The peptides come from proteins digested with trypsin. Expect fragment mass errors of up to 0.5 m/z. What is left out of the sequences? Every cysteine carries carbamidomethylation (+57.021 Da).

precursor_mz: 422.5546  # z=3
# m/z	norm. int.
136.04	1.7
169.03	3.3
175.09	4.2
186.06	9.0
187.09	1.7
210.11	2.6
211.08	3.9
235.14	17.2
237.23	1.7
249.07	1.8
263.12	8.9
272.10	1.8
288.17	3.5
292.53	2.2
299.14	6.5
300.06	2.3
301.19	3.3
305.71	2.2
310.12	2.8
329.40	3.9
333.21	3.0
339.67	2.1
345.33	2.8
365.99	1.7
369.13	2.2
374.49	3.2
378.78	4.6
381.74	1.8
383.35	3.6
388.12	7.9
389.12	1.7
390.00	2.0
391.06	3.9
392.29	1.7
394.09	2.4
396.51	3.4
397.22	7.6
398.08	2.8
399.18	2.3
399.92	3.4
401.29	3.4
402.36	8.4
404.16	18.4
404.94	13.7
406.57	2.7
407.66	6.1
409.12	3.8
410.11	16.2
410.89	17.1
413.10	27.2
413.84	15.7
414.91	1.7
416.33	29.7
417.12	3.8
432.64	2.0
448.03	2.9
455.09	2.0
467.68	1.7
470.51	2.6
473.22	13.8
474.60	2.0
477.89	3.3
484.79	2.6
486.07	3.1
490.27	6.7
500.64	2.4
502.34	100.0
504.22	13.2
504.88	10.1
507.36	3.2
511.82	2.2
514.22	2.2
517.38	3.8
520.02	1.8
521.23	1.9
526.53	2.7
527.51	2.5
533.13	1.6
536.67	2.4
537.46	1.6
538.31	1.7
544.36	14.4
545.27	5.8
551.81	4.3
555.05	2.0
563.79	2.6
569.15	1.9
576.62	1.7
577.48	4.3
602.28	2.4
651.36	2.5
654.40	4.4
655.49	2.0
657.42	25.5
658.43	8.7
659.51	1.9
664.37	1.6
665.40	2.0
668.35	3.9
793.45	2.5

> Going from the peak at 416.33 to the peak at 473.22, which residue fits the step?
Gap: 56.89 | Match: glycine (G) | Residue mass: 57.02

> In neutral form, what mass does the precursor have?
Evaluating 3 × (m/z − 1.00728) gives 1264.642 Da.

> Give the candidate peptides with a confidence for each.
VYSDTVQGQLR
ID confidence: 0.99

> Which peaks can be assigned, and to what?
175.09 [y1]; 288.17 [y2]; 416.33 [y3]; 473.22 [y4]; 502.34 [y9^2+]; 263.12 [b2]; 793.45 [b7]; 235.14 [a2]

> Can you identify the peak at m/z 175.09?
The identity of the m/z 175.09 peak is y1: the last residue (R), charge 1+.

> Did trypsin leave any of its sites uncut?
None were missed.

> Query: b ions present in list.
b2 and b7.

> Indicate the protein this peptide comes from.
Neurofascin (Nfasc, A0A087WPX3, Mus musculus), residues 849 to 859 (other genes whose proteins hold it: 1).